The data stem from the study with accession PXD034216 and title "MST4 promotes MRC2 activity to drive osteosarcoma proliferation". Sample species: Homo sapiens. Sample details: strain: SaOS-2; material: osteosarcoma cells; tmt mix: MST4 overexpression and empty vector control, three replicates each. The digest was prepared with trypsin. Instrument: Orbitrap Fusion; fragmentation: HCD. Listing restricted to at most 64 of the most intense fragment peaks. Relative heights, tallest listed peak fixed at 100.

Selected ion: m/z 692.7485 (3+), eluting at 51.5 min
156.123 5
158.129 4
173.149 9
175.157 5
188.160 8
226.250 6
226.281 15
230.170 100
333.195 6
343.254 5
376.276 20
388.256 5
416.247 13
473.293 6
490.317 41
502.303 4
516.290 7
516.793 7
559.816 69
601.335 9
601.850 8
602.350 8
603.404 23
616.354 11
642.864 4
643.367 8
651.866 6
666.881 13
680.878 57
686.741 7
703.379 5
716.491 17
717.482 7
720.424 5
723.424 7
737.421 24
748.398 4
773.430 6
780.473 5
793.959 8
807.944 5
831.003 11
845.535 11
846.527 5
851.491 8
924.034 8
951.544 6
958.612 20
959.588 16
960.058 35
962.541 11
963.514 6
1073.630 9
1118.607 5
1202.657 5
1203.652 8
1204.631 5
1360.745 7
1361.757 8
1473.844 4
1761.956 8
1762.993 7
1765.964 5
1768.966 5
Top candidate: [TMT6plex]-WTK[TMT6plex]EDLELINK[TMT6plex]
Confidence: 99%
Elemental formula: C87[13C]12H161N18[15N]3O26; Theoretical neutral mass: 2075.2235 Da; Mass error: +0.1 ppm; Intensity explained: 64%; Bonds covered: 10 of 10; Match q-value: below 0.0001; From protein: Mevalonate kinase (MVK, Q03426); Location: 177-187; Protein's organism: Homo sapiens; Precursor neutral mass: 2075.224 Da; Residues whose order the peaks leave open: none
Peak identities:
230.170 → intact tag
559.816 → b5 2+
680.878 → b7 2+
490.317 → y2
737.421 → b8 2+
603.404 → y3
958.612 → y6
376.276 → y1
716.491 → y4
416.247 → b1
616.354 → b6 2+
831.003 → y10 2+
845.535 → y5
1073.630 → y7
602.350 → y8 2+ isotope
1361.757 → b7 isotope
601.850 → y8 2+
793.959 → b9 2+
1360.745 → b7
686.741 → p-H2O 3+
473.293 → y2-NH3
388.256 → a1
703.379 → int TK[TMT6plex]ED
780.473 → y9 2+
1118.607 → b5
502.303 → b4 2+
1473.844 → b8